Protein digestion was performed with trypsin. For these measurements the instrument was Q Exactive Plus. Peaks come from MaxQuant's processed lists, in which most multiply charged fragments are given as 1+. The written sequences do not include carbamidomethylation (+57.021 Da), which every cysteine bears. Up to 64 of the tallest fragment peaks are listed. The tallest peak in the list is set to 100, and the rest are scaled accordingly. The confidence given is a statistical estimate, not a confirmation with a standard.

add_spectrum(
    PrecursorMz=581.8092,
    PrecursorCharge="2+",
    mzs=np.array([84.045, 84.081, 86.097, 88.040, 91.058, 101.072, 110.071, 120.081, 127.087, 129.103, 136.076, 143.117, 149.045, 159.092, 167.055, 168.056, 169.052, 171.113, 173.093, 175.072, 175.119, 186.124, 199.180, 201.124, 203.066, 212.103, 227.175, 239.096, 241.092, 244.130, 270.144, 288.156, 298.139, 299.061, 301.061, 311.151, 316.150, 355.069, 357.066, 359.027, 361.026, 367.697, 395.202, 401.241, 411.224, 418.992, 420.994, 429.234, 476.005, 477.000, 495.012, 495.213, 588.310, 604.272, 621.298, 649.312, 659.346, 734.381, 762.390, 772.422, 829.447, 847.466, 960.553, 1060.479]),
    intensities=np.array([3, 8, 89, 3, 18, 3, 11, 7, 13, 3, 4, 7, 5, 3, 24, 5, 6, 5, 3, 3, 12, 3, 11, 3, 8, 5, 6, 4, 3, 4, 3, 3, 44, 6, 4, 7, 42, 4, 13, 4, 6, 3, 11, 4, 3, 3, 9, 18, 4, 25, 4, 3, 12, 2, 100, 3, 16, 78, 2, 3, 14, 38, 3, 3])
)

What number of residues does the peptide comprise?
10 residues long.

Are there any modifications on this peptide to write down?
No, nothing to report.

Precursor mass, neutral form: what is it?
Evaluating 2 × (m/z − 1.00728) gives 1161.604 Da.

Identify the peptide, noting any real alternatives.
DSLILPEGYR
How sure: 99%

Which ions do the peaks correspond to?
621.298 is y5, 86.097 is immonium L/I, 734.381 is y6, 298.139 is b3-H2O, 316.150 is b3, 847.466 is y7, 429.234 is b4, 175.119 is y1, 395.202 is y3, 199.180 is internal LI-CO, 203.066 is b2, 311.151 is y5++, 227.175 is internal LI, 136.076 is immonium Y, 401.241 is a4, 960.553 is y8, 84.045 is immonium E-H2O, 201.124 is internal SL, 411.224 is b4-H2O, 288.156 is a3, 367.697 is y6++, 175.072 is a2, 88.040 is a1, 604.272 is y5-NH3